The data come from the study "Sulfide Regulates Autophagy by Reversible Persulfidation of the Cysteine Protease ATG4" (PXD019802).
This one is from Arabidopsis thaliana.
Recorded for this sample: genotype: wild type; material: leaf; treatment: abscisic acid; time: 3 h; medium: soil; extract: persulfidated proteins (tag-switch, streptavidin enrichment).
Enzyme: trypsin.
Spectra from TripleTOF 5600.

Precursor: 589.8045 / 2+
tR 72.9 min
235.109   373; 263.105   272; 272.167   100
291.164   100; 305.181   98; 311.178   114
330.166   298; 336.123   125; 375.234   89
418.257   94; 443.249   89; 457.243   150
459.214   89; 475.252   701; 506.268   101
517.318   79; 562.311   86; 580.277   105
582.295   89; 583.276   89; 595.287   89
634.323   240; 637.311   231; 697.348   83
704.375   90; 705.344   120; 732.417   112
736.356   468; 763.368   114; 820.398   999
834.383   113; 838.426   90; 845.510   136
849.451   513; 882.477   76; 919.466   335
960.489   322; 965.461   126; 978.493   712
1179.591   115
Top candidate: SLEIFNPSSGK
How sure: 0.99
Matched intensity: 41%
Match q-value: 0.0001
Measured neutral mass: 1177.594 Da
Ion assignments: 291.164 y3, 330.166 b3, 443.249 b4, 457.243 y5-H2O, 475.252 y5, 704.375 b6, 736.356 y7, 849.451 y8, 960.489 y9-H2O, 978.493 y9